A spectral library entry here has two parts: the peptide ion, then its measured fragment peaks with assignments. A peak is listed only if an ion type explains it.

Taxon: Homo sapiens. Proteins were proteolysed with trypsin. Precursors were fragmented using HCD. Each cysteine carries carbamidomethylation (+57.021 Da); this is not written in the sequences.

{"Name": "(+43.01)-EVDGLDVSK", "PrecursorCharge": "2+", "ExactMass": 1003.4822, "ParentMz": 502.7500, "MZ": [129.103,130.087,145.061,147.113,173.056,234.145,272.124,333.213,401.167,448.241,618.346,715.359,733.373,832.441], "I": [22,12,47,20,100,26,8,16,17,19,33,5,54,27], "ann": ["y1-H2O","y1-NH3","a1","y1","b1","y2","b2","y3","DGLD internal","y4","y6","y7-H2O","y7","y8"]}
Conf.: secure, 99%

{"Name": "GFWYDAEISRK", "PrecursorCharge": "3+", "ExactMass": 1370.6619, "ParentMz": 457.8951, "MZ": [120.081,129.103,136.076,147.113,159.092,177.102,187.087,205.098,251.103,279.098,390.246,503.332,632.373,703.409,818.438,981.502], "I": [89,7,22,6,82,100,5,10,6,10,18,21,15,30,48,17], "ann": ["immonium F","y1-H2O","immonium Y","y1","immonium W","a2","b2-H2O","b2","YD-CO internal","YD internal","y3","y4","y5","y6","y7","y8"]}
Conf.: secure, 99%